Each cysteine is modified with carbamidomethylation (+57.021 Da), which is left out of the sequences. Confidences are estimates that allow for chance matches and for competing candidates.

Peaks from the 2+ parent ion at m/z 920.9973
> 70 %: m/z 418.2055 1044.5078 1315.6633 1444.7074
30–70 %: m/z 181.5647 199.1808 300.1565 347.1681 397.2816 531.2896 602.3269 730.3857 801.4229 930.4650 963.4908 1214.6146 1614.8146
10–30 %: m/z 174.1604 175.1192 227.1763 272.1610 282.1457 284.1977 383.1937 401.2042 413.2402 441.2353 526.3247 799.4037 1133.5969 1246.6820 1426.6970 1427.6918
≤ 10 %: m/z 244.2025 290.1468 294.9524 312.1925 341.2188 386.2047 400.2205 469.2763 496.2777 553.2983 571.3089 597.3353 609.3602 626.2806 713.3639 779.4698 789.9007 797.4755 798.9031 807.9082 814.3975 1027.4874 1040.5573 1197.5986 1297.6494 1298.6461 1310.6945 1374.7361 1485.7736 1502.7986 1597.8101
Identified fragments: 175.1192: y1 +R; 290.1468: y2 +D; 347.1681: y3 +G; 418.2055: y4 +A; 531.2896: y5 +I; 602.3269: y6 +A; 730.3857: y7 +Q; 801.4229: y8 +A; 930.4650: y9 +E; 1044.5078: y10 +N; 1214.6146: y11 +K[+42.0106]; 1315.6633: y12 +T; 1444.7074: y13 +E; 1614.8146: y14 +K[+42.0106]; 807.9082: y14²⁺; 227.1763: b2 +II; 397.2816: b3 +K[+42.0106]; 526.3247: b4 +E; 797.4755: b6 +TK[+42.0106]; 1040.5573: b8 +NE; 1310.6945: b11 +AQA; 713.3639: y7-NH3; 1027.4874: y10-NH3; 1197.5986: y11-NH3; 1297.6494: y12-H2O; 1298.6461: y12-NH3; 1426.6970: y13-H2O; 1427.6918: y13-NH3; 798.9031: y14-H2O²⁺; 799.4037: y14-NH3²⁺; 609.3602: b5-H2O; 779.4698: b6-H2O; 199.1808: a2; 272.1610: internal TK[+42.0106]; 282.1457: internal K[+42.0106]E-H2O; 284.1977: internal IK[+42.0106]; 300.1565: internal K[+42.0106]E; 383.1937: internal K[+42.0106]ET-H2O; 386.2047: internal TK[+42.0106]N; 401.2042: internal K[+42.0106]ET; 413.2402: internal IK[+42.0106]E; 571.3089: internal K[+42.0106]ETK[+42.0106]
Matches:
1) IIK[+42.0106]ETK[+42.0106]NEAQAIAGDR (90%)
PTMs: acetylation on K3 and acetylation on K6
Theoretical neutral mass: 1839.9690 Da
Precursor error: +6.0 ppm
Intensity explained: 82%
Neutral mass: 1839.980 Da

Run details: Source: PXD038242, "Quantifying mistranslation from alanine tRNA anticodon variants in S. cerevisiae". The sample originates from Saccharomyces cerevisiae. Conditions of this sample: material: cells; medium: medium lacking leucine and uracil. Digestion: trypsin. Instrument = Orbitrap Eclipse; fragmentation = HCD.